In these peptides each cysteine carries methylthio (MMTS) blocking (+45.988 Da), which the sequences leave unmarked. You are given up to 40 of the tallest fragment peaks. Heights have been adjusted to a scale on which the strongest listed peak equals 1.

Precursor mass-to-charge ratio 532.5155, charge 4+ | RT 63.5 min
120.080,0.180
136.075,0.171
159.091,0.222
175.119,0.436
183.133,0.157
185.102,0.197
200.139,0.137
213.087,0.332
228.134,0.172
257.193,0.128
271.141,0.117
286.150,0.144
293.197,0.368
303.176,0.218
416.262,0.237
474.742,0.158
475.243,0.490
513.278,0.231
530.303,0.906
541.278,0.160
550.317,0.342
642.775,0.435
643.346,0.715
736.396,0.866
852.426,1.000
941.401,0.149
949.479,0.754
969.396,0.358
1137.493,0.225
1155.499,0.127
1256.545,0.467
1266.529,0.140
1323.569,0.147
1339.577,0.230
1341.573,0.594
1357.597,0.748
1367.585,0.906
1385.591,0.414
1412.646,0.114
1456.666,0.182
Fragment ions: 136.075 imm Y, 175.119 y1, 271.141 b3, 286.150 y2-NH3, 303.176 y2, 416.262 y3, 513.278 y4-NH3, 530.303 y4, 941.401 a9, 969.396 b9, 1137.493 b11-H2O, 1155.499 b11, 1266.529 b12-H2O, 1357.597 a13, 1367.585 b13-H2O, 1385.591 b13
Match: VGNIYSPAEVSETVINIQR with a calcium ion in place of two protons (+37.947 Da) (unlocalised)
Posterior probability: 0.40
Close rivals: n/a

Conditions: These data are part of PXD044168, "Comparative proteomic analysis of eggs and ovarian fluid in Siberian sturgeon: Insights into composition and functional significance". Origin (species): Acipenser baerii. The proteins had been digested by trypsin. Spectrometer: Orbitrap Exploris 480.